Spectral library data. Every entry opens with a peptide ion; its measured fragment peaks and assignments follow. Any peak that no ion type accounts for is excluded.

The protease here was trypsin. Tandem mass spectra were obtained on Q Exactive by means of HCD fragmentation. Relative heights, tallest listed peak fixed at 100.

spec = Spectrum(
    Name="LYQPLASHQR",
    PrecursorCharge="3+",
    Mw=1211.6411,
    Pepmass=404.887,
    Mz=[110.071, 112.087, 136.076, 158.092, 175.119, 249.159, 259.140, 277.154, 286.151, 299.654, 303.176, 347.196, 387.201, 440.235, 459.750, 527.267, 598.303, 711.387, 808.444],
    ab=[10, 4, 100, 9, 43, 30, 3, 3, 4, 4, 7, 4, 8, 6, 11, 13, 22, 27, 15],
    annotation=["imm. H", "imm. R-NH3", "imm. Y", "y1-NH3", "y1", "a2", "b2-H2O", "b2", "y2-NH3", "y5++", "y2", "y6-H2O++", "b3-H2O", "y3", "y8-H2O++", "y4", "y5", "y6", "y7"]
)
Assignment confidence: confident